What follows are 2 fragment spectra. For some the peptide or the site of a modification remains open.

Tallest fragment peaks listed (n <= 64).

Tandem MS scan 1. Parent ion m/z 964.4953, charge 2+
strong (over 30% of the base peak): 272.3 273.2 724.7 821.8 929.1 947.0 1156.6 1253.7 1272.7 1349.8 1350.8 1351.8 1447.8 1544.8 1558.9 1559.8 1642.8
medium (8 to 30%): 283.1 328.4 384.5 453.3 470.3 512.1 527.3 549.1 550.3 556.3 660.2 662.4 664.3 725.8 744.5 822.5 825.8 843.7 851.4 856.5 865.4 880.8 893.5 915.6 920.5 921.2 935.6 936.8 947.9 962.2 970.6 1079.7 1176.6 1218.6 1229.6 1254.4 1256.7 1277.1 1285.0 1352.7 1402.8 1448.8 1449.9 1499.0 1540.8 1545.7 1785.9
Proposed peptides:
1) [iTRAQ4plex]-AAPPPPPPPPPLESS[Phospho]PR (highly likely, 95%)
2) [iTRAQ4plex]-AAPPPPPPPPPLES[Phospho]SPR (less likely, 5%)
The fragments leave the site open.
Modifications: an iTRAQ 4-plex tag on the N-terminus and phosphorylation on S15; Error: +1.8 ppm; Protein: E3 ubiquitin-protein ligase UBR4 (UBR4, Q5T4S7); Protein's organism: Homo sapiens
Fragment ions for the leading candidate:
- y2, 272.3
- b3, 384.5
- y13 2+, 724.7
- a7, 744.5
- y15 2+, 821.8
- y7, 865.4
- p-H3PO4 2+, 915.6
- y10, 1156.6
- y11, 1253.7
- y13-H3PO4, 1349.8
- y12, 1350.8
- y12 isotope, 1351.8
- b13, 1402.8
- y13, 1447.8
- y13 isotope, 1448.8
- y14, 1544.8
- y14 isotope, 1545.7
- b15-H3PO4, 1558.9
- b15-H3PO4 isotope, 1559.8

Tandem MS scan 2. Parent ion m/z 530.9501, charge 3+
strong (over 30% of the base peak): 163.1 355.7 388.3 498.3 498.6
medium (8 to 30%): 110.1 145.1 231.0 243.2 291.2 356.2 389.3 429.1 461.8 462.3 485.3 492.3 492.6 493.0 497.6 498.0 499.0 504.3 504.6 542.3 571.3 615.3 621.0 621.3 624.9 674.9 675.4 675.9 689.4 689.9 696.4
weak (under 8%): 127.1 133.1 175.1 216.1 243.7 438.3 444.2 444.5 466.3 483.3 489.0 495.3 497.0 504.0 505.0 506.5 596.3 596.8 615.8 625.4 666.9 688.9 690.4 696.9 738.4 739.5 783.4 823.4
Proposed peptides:
1) [iTRAQ4plex]-WGPGPGGAGGAPRPGR (more likely than not, 65%)
Fragment ions:
- y1, 175.1
- y4 2+ or b3 2+, 243.2
- y7 2+, 355.7
- b2, 388.3
- b2 isotope, 389.3
- y4 or b3, 485.3
- b4, 542.3
- b5-H2O, 621.3
- b6, 696.4

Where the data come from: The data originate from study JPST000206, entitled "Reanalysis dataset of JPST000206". The sample was sourced from Homo sapiens. Quantitative phosphoproteomics comparing a metastatic clone of the colorectal cancer cell line HCT116 with its non-metastatic parent clone. Enzyme: trypsin. Note that the instrument was LTQ Orbitrap Velos. Fragments were measured at unit resolution, so match them within 0.5 m/z.